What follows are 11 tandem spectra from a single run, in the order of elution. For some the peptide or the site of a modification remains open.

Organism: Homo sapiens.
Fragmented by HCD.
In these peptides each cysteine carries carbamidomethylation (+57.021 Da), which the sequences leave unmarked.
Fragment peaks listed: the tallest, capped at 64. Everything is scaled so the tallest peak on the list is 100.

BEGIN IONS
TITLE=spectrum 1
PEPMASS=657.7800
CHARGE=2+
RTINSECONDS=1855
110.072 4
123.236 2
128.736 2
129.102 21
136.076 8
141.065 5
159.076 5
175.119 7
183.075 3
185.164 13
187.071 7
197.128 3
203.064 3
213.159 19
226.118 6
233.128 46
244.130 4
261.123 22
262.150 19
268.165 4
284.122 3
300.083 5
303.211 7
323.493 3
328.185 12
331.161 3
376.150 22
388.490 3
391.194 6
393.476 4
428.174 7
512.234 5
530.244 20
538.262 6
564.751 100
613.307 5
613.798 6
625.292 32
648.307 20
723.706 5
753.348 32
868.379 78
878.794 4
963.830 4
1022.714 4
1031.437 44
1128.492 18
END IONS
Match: ADPYDQSFESR, 99%
PTMs: none
Chemical formula: C56H79N15O22
Theoretical neutral mass: 1313.5524 Da
Mass error: -5.3 ppm
Matched intensity: 69%
Source protein: Mitogen-activated protein kinase 14 (MAPK14, Q16539)
Location: 320-330
Matched peaks: y1 at 175.119, y2 at 262.150, y3 at 391.194, y4 at 538.262, y5 at 625.292, y6 at 753.348, y7 at 868.379, y8 at 1031.437, y9 at 1128.492, y9^2+ at 564.751, b2 at 187.071, b3 at 284.122, a2 at 159.076, PY-CO internal at 233.128, PY internal at 261.123, DPY internal at 376.150, Y immonium at 136.076

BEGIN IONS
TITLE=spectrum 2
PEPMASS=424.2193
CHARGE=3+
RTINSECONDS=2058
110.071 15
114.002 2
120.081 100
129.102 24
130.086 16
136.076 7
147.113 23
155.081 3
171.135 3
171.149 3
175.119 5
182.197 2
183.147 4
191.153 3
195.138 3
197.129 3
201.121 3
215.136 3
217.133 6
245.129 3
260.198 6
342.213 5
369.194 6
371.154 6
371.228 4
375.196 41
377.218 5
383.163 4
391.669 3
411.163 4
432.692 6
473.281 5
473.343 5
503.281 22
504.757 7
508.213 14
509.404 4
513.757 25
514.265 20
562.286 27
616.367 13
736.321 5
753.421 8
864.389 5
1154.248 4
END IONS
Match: FPGTDHIDQLK, 99%
PTMs: none
Chemical formula: C57H87N15O18
Theoretical neutral mass: 1269.6354 Da
Mass error: +0.6 ppm
Matched intensity: 77%
Source protein: Mitogen-activated protein kinase 14 (MAPK14, Q16539)
Location: 223-233
Matched peaks: y1 at 147.113, y2 at 260.198, y4 at 503.281, y5 at 616.367, y6 at 753.421, y6^2+ at 377.218, y9^2+ at 513.757, y10^2+ at 562.286, y10^3+ at 375.196, b2 at 245.129, y1-H2O at 129.102, y1-NH3 at 130.086, y3-NH3 at 371.228, y9-H2O^2+ at 504.757, a2 at 217.133, PG internal at 155.081, PGTD internal at 371.154, GTDH internal at 411.163, PGTDH internal at 508.213, H immonium at 110.071, F immonium at 120.081

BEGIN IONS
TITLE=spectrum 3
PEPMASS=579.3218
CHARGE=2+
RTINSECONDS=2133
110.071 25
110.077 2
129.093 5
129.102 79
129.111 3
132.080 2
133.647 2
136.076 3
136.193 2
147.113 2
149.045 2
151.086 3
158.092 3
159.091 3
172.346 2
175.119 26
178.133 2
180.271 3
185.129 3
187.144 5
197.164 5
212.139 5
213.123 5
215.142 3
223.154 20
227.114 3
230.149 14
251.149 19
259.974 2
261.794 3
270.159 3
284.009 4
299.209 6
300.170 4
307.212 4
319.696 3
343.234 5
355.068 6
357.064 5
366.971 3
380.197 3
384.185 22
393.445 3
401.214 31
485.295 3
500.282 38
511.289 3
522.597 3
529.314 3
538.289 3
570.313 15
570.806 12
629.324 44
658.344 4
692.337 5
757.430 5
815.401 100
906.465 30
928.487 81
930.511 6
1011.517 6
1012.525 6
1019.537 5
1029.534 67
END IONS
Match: KTIWEVPER, 99%
PTMs: none
Chemical formula: C53H84N14O15
Theoretical neutral mass: 1156.6241 Da
Mass error: +4.3 ppm
Matched intensity: 62%
Source protein: Mitogen-activated protein kinase 14 (MAPK14, Q16539)
Location: 15-23
Matched peaks: y1 at 175.119, y3 at 401.214, y4 at 500.282, y5 at 629.324, y6 at 815.401, y7 at 928.487, y8 at 1029.534, b2 at 230.149, b3 at 343.234, b4 at 529.314, b6 at 757.430, y1-NH3 at 158.092, y3-NH3 at 384.185, y8-H2O at 1011.517, b2-H2O at 212.139, b2-NH3 at 213.123, parent-H2O^2+ at 570.313, parent-NH3^2+ at 570.806, IW internal at 300.170, W immonium at 159.091, y8-H2O M+1 at 1012.525

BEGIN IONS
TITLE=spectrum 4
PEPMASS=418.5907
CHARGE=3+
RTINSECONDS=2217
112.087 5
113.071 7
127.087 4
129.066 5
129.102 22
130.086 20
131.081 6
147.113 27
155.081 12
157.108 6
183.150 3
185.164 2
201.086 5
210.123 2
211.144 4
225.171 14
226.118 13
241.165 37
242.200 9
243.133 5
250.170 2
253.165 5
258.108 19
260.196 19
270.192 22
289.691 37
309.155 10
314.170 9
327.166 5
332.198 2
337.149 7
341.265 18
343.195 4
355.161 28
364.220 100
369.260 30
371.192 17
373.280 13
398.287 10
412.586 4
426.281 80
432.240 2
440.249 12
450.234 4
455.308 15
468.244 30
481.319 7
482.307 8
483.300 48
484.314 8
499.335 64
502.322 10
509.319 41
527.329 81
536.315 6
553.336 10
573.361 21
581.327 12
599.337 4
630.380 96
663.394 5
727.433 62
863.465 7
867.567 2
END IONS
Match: RLVGTPGAELLK, 99%
PTMs: none
Chemical formula: C56H100N16O16
Theoretical neutral mass: 1252.7503 Da
Mass error: -0.0 ppm
Matched intensity: 79%
Source protein: Mitogen-activated protein kinase 14 (MAPK14, Q16539)
Location: 237-248
Matched peaks: y1 at 147.113, y2 at 260.196, y3 at 373.280, y4 at 502.322, y5 at 573.361, y6 at 630.380, y7 at 727.433, y7^2+ at 364.220, b2 at 270.192, b3 at 369.260, b4 at 426.281, b5 at 527.329, y1-H2O at 129.102, y1-NH3 at 130.086, y4-H2O at 484.314, b2-NH3 at 253.165, b2-NH3^2+ at 127.087, b5-H2O at 509.319, b7-H2O at 663.394, b7-H2O^2+ at 332.198, b9-H2O at 863.465, b9-H2O^2+ at 432.240, a2 at 242.200, a3 at 341.265, a4 at 398.287, a5 at 499.335, parent-H2O^3+ at 412.586, GA internal at 129.066, PG internal at 155.081, AE internal at 201.086, PGA internal at 226.118, EL internal at 243.133, GAE internal at 258.108, AEL internal at 314.170, TPGA internal at 327.166, PGAE internal at 355.161, GAEL internal at 371.192, PGAEL internal at 468.244, PGAELL internal at 581.327, R-NH3 immonium at 112.087

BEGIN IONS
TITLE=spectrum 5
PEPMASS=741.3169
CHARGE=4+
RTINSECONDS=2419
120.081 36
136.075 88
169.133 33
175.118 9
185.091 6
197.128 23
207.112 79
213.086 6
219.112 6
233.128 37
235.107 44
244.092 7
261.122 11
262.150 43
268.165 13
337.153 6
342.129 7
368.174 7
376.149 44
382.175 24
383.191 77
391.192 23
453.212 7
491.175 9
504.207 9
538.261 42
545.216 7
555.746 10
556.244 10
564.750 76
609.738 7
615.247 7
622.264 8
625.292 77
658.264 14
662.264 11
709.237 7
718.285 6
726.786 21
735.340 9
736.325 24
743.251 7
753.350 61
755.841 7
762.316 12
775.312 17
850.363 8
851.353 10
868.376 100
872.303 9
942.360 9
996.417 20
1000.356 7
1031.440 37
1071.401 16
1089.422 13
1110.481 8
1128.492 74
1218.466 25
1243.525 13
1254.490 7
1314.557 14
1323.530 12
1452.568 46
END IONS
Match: AYFAQYHDPDDEPVADPYDQSFESR, 99%
PTMs: none
Chemical formula: C132H176N32O47
Theoretical neutral mass: 2961.2366 Da
Mass error: +0.7 ppm
Matched intensity: 87%
Source protein: Mitogen-activated protein kinase 14 (MAPK14, Q16539)
Location: 306-330
Matched peaks: y1 at 175.118, y2 at 262.150, y3 at 391.192, y4 at 538.261, y5 at 625.292, y6 at 753.350, y7 at 868.376, y8 at 1031.440, y9 at 1128.492, y9^2+ at 564.750, y10 at 1243.525, y10^2+ at 622.264, y11 at 1314.557, y13^2+ at 755.841, b2 at 235.107, b3 at 382.175, b4 at 453.212, b8 at 996.417, b11 at 1323.530, b11^2+ at 662.264, b12 at 1452.568, b12^2+ at 726.786, b13^2+ at 775.312, y4-NH3^2+ at 261.122, y6-H2O at 735.340, y6-NH3 at 736.325, y6-H2O^2+ at 368.174, y7-H2O at 850.363, y7-NH3 at 851.353, y9-H2O at 1110.481, y9-H2O^2+ at 555.746, a2 at 207.112, PV-CO internal at 169.133, DP-CO internal at 185.091, PV internal at 197.128, DP internal at 213.086, FA internal at 219.112, DQ internal at 244.092, PVA internal at 268.165, DEP internal at 342.129, DPY internal at 376.149, PVAD internal at 383.191, DPYD internal at 491.175, PYDQ internal at 504.207, F immonium at 120.081, Y immonium at 136.075, y9-H2O^2+ M+1 at 556.244

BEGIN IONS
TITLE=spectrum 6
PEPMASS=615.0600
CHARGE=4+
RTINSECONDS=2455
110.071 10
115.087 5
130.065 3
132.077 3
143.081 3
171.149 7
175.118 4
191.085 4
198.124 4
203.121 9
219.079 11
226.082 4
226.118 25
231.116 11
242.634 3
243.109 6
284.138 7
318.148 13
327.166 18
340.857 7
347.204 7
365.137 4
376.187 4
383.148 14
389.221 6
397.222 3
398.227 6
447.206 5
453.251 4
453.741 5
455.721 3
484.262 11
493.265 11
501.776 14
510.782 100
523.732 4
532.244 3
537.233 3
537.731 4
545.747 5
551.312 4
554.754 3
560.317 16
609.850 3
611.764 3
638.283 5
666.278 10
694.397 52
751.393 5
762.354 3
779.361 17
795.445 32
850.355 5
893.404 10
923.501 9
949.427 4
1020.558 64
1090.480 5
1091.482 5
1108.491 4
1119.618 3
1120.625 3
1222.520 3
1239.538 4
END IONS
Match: MNHPWINQSMVVPQTPLHTAR, 99%
PTMs: none
Chemical formula: C108H169N33O29S2
Theoretical neutral mass: 2456.2205 Da
Mass error: -3.9 ppm
Matched intensity: 89%
Source protein: MAP kinase-activated protein kinase 3 (MAPKAPK3, Q16644)
Location: 299-319
Matched peaks: y1 at 175.118, y3 at 347.204, y4 at 484.262, y4^2+ at 242.634, y6 at 694.397, y7 at 795.445, y7^2+ at 398.227, y8 at 923.501, y9 at 1020.558, y9^2+ at 510.782, y9^3+ at 340.857, y10 at 1119.618, y10^2+ at 560.317, y11^2+ at 609.850, b3 at 383.148, b5 at 666.278, b6 at 779.361, b7 at 893.404, b7^2+ at 447.206, b9 at 1108.491, b9^2+ at 554.754, b10 at 1239.538, y7-H2O^2+ at 389.221, y8-H2O^2+ at 453.251, y8-NH3^2+ at 453.741, y9-H2O^2+ at 501.776, y10-H2O^2+ at 551.312, b3-H2O at 365.137, b9-H2O at 1090.480, b9-NH3 at 1091.482, b9-H2O^2+ at 545.747, b10-NH3 at 1222.520, b10-NH3^2+ at 611.764, a5 at 638.283, SM-CO internal at 191.085, PQ-CO internal at 198.124, MV-CO internal at 203.121, SM internal at 219.079, PQ internal at 226.118, MV internal at 231.116, NQ internal at 243.109, PW internal at 284.138, SMV internal at 318.148, PQT internal at 327.166, PWI internal at 397.222, H immonium at 110.071, y10 M+1 at 1120.625

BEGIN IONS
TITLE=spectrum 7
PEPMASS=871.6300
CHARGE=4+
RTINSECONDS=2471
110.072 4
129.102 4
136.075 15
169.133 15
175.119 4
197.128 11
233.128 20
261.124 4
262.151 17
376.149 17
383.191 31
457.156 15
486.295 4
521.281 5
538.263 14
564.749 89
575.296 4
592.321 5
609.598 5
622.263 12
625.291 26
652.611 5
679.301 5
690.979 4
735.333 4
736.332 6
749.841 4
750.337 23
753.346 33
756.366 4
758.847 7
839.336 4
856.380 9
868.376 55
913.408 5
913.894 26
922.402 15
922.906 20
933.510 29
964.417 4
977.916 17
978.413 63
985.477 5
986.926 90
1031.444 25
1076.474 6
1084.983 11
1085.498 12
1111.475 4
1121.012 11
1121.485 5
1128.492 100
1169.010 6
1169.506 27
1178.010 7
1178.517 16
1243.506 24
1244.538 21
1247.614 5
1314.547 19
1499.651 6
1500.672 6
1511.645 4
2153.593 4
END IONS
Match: QALAHAYFAQYHDPDDEPVADPYDQSFESR picked at isotope +1, 90%
PTMs: none
Chemical formula: C155H212N40O53
Theoretical neutral mass: 3481.5123 Da
Matched intensity: 85%
Source protein: Mitogen-activated protein kinase 14 (MAPK14, Q16539)
Location: 301-330
Matched peaks: y1 at 175.119, y2 at 262.151, y4 at 538.263, y5 at 625.291, y6 at 753.346, y7 at 868.376, y8 at 1031.444, y9 at 1128.492, y9^2+ at 564.749, y10 at 1243.506, y10^2+ at 622.263, y11 at 1314.547, y24^3+ at 964.417, b5 at 521.281, b6 at 592.321, b13^2+ at 758.847, b16^2+ at 922.402, b17^2+ at 986.926, b19^2+ at 1084.983, b21^2+ at 1178.010, y4-NH3^2+ at 261.124, y6-H2O at 735.333, y6-NH3 at 736.332, y9-NH3 at 1111.475, b6-NH3 at 575.296, b13-NH3 at 1499.651, b13-H2O^2+ at 749.841, b13-NH3^2+ at 750.337, b15-NH3^2+ at 856.380, b16-H2O^2+ at 913.408, b16-NH3^2+ at 913.894, b17-H2O^2+ at 977.916, b17-NH3^2+ at 978.413, b19-NH3^2+ at 1076.474, b21-H2O^2+ at 1169.010, b21-NH3^2+ at 1169.506, PV-CO internal at 169.133, PV internal at 197.128, DPY internal at 376.149, PVAD internal at 383.191, PDDE internal at 457.156, H immonium at 110.072, Y immonium at 136.075, b16^2+ M+1 at 922.906, b21^2+ M+1 at 1178.517

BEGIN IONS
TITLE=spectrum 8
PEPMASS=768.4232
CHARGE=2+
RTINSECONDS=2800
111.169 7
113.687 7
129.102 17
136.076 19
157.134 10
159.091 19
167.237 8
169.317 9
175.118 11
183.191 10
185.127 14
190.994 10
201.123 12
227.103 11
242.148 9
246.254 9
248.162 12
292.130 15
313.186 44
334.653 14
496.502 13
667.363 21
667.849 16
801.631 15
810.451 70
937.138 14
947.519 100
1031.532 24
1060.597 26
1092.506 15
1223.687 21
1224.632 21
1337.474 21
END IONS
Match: AIQYLHSINIAHR, 99%
PTMs: none
Chemical formula: C69H110N22O18
Theoretical neutral mass: 1534.8368 Da
Mass error: -3.3 ppm
Matched intensity: 57%
Source protein: MAP kinase-activated protein kinase 2 (MAPKAPK2, P49137)
Location: 173-185
Matched peaks: y1 at 175.118, y7 at 810.451, y8 at 947.519, y9 at 1060.597, b2 at 185.127, b3 at 313.186, y11-H2O^2+ at 667.363, y11-NH3^2+ at 667.849, a2 at 157.134, SI internal at 201.123, IQ internal at 242.148, QY internal at 292.130, Y immonium at 136.076

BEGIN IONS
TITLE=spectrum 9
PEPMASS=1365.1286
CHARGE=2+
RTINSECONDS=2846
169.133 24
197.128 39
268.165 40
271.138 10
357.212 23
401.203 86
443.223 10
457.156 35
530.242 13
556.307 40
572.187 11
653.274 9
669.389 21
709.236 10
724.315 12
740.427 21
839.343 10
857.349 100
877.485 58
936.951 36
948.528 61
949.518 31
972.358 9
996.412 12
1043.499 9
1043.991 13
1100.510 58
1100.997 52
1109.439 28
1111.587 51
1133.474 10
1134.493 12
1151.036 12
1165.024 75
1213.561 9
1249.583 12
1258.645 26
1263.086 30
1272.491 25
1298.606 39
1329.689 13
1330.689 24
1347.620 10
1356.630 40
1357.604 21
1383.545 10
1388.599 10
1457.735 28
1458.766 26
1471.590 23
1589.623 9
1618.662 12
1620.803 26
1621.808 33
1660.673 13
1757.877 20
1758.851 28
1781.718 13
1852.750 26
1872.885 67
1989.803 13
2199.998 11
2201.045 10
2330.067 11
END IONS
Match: ITAAQALAHAYFAQYHDPDDEPVAD, 99%
PTMs: none
Chemical formula: C122H173N31O41
Theoretical neutral mass: 2728.2405 Da
Mass error: +0.8 ppm
Matched intensity: 73%
Source protein: Mitogen-activated protein kinase 14 (MAPK14, Q16539)
Location: 297-321
Matched peaks: y4 at 401.203, y5 at 530.242, y8 at 857.349, y10 at 1109.439, y11 at 1272.491, y13 at 1471.590, y14 at 1618.662, y15 at 1781.718, y16 at 1852.750, y17 at 1989.803, b4 at 357.212, b6 at 556.307, b7 at 669.389, b8 at 740.427, b9 at 877.485, b10 at 948.528, b11 at 1111.587, b12 at 1258.645, b13 at 1329.689, b14 at 1457.735, b15 at 1620.803, b16 at 1757.877, b17 at 1872.885, b17^2+ at 936.951, b20 at 2199.998, b20^2+ at 1100.510, b21^2+ at 1165.024, b22^2+ at 1213.561, b23^2+ at 1263.086, b24^2+ at 1298.606, y8-H2O at 839.343, b2-H2O at 197.128, b3-H2O at 268.165, AAQ internal at 271.138, PDDE internal at 457.156, PDDEPV internal at 653.274, b15 M+1 at 1621.808

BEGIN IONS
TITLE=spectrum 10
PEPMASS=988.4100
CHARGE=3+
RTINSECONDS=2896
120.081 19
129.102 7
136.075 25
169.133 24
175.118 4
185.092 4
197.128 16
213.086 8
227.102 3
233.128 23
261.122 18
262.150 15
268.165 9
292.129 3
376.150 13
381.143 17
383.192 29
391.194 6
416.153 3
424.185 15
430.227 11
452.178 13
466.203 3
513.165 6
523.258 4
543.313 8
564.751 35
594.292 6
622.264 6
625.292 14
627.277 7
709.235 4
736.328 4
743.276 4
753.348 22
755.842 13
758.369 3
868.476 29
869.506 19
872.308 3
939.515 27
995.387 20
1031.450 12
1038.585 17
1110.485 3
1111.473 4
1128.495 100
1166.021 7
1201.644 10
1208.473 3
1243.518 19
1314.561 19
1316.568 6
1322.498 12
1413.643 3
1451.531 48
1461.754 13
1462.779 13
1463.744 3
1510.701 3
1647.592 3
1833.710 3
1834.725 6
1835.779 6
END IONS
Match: AYFAQ[Deamidated]YHDPDDEPVADPYDQSFESR, 45%; or AYFAQYHDPDDEPVADPYDQSFESR picked at isotope +1, 45%
The extra dalton could be deamidation or an isotope peak.
Source protein: Mitogen-activated protein kinase 14 (MAPK14, Q16539)
Location: 306-330
Matched peaks (first sequence): y1 at 175.118, y2 at 262.150, y3 at 391.194, y5 at 625.292, y6 at 753.348, y8 at 1031.450, y9 at 1128.495, y9^2+ at 564.751, y10 at 1243.518, y10^2+ at 622.264, y11 at 1314.561, y13^2+ at 755.842, y4-NH3^2+ at 261.122, y6-NH3 at 736.328, y9-H2O at 1110.485, y9-NH3 at 1111.473, PV-CO internal at 169.133, DP-CO internal at 185.092, PV internal at 197.128, DP internal at 213.086, EP internal at 227.102, PVA internal at 268.165, DPY internal at 376.150, PVAD internal at 383.192, YHD internal at 416.153, F immonium at 120.081, Y immonium at 136.075

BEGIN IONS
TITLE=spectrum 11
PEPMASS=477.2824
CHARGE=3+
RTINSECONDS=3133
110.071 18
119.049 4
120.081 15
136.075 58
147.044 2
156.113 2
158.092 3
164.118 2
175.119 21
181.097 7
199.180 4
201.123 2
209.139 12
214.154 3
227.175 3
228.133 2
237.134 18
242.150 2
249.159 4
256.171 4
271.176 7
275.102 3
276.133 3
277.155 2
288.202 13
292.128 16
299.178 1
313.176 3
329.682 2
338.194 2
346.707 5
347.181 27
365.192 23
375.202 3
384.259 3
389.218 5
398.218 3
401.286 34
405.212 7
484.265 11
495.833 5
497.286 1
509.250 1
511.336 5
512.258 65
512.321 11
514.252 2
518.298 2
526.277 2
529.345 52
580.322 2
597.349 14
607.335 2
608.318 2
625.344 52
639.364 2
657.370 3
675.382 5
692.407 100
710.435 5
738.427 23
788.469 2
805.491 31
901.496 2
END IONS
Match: HVQFLIYQILR, 99%
PTMs: none
Chemical formula: C69H108N18O15
Theoretical neutral mass: 1428.8242 Da
Mass error: +0.8 ppm
Matched intensity: 93%
Source protein: Mitogen-activated protein kinase 14 (MAPK14, Q16539)
Location: 126-136
Matched peaks: y1 at 175.119, y2 at 288.202, y3 at 401.286, y4 at 529.345, y5 at 692.407, y5^2+ at 346.707, y6 at 805.491, y9^2+ at 597.349, b2 at 237.134, b3 at 365.192, b4 at 512.258, b5 at 625.344, b5^2+ at 313.176, b6 at 738.427, b7 at 901.496, y1-NH3 at 158.092, y2-NH3 at 271.176, y3-NH3 at 384.259, y4-H2O at 511.336, y4-NH3 at 512.321, y5-NH3 at 675.382, y5-NH3^2+ at 338.194, y6-NH3 at 788.469, b3-H2O at 347.181, b5-H2O at 607.335, b5-NH3 at 608.318, a2 at 209.139, a4 at 484.265, a6 at 710.435, LI-CO internal at 199.180, QI-CO internal at 214.154, LI internal at 227.175, VQ internal at 228.133, QI internal at 242.150, IY-CO internal at 249.159, QF internal at 276.133, IY internal at 277.155, YQ internal at 292.128, VQF internal at 375.202, QFL internal at 389.218, IYQ internal at 405.212, LIYQ internal at 518.298, H immonium at 110.071, F immonium at 120.081, Y immonium at 136.075